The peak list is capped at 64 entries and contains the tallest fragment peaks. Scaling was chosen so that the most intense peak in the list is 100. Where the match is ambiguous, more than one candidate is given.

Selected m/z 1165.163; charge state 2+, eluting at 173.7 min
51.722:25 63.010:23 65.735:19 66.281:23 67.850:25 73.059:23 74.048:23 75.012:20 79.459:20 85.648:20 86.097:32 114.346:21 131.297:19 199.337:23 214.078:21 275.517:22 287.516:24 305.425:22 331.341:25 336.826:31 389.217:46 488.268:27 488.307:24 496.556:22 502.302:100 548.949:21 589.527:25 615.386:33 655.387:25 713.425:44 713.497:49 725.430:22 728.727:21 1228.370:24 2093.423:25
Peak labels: immonium L/I (86.097) | b4 (389.217) | y4 (488.307) | b5 (502.302) | b6 (615.386)
Hits:
  AFIGIISNPVNSTVPIFAEVLK | 60%

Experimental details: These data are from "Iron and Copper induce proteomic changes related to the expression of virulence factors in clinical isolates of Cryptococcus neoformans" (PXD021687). The sample was prepared from Cryptococcus neoformans VNI. The sample: strain: clinical isolate 2807 (VNI); material: cytoplasmic protein extract of yeast cells; medium: minimal medium. The protease here was trypsin. The measurements were made on Q Exactive HF.